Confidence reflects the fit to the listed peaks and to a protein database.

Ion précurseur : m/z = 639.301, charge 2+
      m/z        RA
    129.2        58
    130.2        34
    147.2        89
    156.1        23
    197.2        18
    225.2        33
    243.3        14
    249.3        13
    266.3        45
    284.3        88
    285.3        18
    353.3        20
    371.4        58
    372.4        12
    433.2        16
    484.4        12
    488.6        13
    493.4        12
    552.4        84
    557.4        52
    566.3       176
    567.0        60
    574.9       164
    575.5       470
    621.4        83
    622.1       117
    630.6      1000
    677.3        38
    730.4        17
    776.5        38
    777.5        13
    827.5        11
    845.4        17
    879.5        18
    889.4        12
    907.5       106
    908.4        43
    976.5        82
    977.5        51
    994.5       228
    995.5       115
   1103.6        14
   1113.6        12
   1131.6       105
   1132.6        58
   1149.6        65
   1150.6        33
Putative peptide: EFRDEVMSHK, 0.99
Modifications: none
Residues whose order the peaks leave open: F2-R3, D4-E5
Assignments:
m/z 129.2: y(1)-H2O
m/z 147.2: y(1)
m/z 266.3: y(2)-H2O
m/z 284.3: y(2)
m/z 353.3: y(3)-H2O
m/z 371.4: y(3)
m/z 372.4: y(3) 13C
m/z 433.2: b(3)
m/z 557.4: b(9)-H2O 2+
m/z 574.9: y(9) 2+
m/z 630.6: parent-H2O 2+
m/z 677.3: b(5)
m/z 776.5: b(6)
m/z 777.5: b(6) 13C
m/z 827.5: y(7)-H2O
m/z 889.4: b(7)-H2O
m/z 907.5: b(7)
m/z 908.4: b(7) 13C
m/z 976.5: b(8)-H2O
m/z 994.5: b(8)
m/z 995.5: b(8) 13C
m/z 1131.6: b(9)
m/z 1132.6: b(9) 13C

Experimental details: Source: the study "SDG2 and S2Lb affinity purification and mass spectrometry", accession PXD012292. Source organism: Arabidopsis thaliana. Sample details: material: seedlings; time: 10 days old. The digestion used trypsin. Instrument | Orbitrap Fusion. MS2 resolution: low (0.5 m/z tolerance).